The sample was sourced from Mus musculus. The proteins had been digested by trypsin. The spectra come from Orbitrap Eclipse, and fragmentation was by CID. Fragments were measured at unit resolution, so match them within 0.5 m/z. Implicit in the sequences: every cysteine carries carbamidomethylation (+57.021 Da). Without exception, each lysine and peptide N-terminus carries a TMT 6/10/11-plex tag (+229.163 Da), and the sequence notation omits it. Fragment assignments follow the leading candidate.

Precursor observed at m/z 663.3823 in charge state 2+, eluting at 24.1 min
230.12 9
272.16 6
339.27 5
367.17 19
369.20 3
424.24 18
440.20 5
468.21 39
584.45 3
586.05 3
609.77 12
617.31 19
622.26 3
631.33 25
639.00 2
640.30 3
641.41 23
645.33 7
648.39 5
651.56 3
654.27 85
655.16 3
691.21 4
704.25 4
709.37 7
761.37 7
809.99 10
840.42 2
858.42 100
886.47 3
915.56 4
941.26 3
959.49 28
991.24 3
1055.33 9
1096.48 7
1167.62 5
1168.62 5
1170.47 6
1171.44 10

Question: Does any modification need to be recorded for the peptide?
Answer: No, none.

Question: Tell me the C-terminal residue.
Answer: K, lysine.

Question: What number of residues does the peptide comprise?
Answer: 9 residues long.

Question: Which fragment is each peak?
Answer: 339.27 is a1 | 367.17 is b1 | 440.20 is a2 | 468.21 is b2 | 617.31 is y4 | 622.26 is b4 | 654.27 is p-H2O++ | 704.25 is y5 | 709.37 is b5 | 761.37 is y6 | 840.42 is y7-H2O | 858.42 is y7 | 959.49 is y8

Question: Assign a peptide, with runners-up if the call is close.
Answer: HTPGSPSGK [very high, 99%]

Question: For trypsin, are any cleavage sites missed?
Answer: None were missed.